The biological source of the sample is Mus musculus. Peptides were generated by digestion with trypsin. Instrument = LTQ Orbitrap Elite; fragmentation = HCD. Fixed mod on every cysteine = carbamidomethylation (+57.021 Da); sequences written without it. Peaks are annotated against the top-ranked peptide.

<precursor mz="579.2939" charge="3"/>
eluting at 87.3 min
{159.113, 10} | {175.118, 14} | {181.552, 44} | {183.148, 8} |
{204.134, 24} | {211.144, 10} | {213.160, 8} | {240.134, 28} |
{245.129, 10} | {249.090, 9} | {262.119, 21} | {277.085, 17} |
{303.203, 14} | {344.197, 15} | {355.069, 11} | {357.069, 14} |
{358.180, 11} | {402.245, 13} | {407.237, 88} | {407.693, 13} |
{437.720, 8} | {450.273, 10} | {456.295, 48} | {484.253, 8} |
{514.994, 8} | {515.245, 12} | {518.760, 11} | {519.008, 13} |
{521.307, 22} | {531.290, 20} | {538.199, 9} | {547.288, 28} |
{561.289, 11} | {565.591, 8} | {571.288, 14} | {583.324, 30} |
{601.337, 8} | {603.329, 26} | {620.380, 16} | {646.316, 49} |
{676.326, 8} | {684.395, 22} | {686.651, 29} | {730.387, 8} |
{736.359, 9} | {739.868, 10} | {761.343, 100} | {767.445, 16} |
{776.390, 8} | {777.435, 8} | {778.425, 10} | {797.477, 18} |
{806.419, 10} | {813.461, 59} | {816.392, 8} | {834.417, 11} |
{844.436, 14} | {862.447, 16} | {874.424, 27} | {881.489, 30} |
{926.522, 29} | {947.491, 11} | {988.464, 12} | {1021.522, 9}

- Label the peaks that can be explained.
  175.118 y1 +R; 402.245 y3 +NI; 531.290 y4 +E; 646.316 y5 +D; 761.343 y6 +D; 874.424 y7 +L; 437.720 y7++; 988.464 y8 +N; 739.868 y12++; 601.337 b5; 862.447 b7 +FN; 240.134 b2-H2O; 484.253 b4-H2O; 583.324 b5-H2O; 730.387 b6-H2O; 844.436 b7-H2O; 344.197 internal PFV

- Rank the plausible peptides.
  EKPFVFNLDDENIR (0.99)

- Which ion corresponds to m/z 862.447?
  The ion b7 accounts for m/z 862.447: the first 7 residues (EKPFVFN), charge 1+.

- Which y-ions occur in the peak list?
  y1, y3, y4, y5, y6, y7, y8 and y12.

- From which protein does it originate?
  Pleckstrin homology domain-containing family A member 2 (Plekha2, Q9ERS5), residues 408 to 421.